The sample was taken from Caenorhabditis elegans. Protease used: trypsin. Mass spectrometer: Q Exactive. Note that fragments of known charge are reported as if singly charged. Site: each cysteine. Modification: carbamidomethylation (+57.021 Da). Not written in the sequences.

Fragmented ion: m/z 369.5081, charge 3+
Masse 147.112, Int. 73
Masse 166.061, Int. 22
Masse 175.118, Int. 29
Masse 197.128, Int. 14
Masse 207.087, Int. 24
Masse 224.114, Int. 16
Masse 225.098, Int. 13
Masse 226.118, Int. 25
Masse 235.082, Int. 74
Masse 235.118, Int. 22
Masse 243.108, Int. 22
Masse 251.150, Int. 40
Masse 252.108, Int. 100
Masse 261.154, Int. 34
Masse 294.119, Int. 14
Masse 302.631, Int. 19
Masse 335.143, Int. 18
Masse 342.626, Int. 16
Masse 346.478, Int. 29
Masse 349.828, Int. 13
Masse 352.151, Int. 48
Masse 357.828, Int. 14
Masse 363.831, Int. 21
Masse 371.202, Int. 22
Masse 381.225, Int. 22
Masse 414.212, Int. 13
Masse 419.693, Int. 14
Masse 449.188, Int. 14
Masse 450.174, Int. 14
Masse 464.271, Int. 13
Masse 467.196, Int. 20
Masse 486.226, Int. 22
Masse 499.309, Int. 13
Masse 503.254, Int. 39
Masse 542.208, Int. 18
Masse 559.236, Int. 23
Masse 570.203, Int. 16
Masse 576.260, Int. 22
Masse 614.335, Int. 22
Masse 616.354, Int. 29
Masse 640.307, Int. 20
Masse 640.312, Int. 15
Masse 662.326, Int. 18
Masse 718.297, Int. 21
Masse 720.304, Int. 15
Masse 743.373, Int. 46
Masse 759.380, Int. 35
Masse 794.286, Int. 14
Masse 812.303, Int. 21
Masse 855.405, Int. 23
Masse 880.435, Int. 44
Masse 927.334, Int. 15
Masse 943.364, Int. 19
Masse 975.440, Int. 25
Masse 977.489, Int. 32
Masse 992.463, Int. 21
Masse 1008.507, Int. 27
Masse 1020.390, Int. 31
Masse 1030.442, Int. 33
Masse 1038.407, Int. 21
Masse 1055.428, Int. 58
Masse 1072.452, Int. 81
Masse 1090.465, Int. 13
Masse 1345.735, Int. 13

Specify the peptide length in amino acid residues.
The peptide has 9 residues.

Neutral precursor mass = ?
Using (m/z − 1.00728) × 3, the mass is 1105.502 Da.

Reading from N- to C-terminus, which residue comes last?
Residue: lysine (K).

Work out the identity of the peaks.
{"147.112": "y1 +K", "261.154": "y2 +N", "503.254": "y4 +NQ", "640.312": "y5 +H", "855.405": "y7 +TN", "992.463": "y8 +H", "252.108": "b2 +NH", "467.196": "b4 +TN", "302.631": "b5 2+ +H", "718.297": "b6 +N", "371.202": "y3-H2O", "486.226": "y4-NH3", "419.693": "y7-NH3 2+", "975.440": "y8-NH3", "235.082": "b2-NH3", "335.143": "b3-H2O", "449.188": "b4-H2O", "450.174": "b4-NH3", "225.098": "b4-H2O 2+", "294.119": "b5-NH3 2+", "943.364": "b8-NH3", "224.114": "a2", "363.831": "precursor-NH3 3+"}

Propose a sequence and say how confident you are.
NHTNHNQNK [near certain, 99%]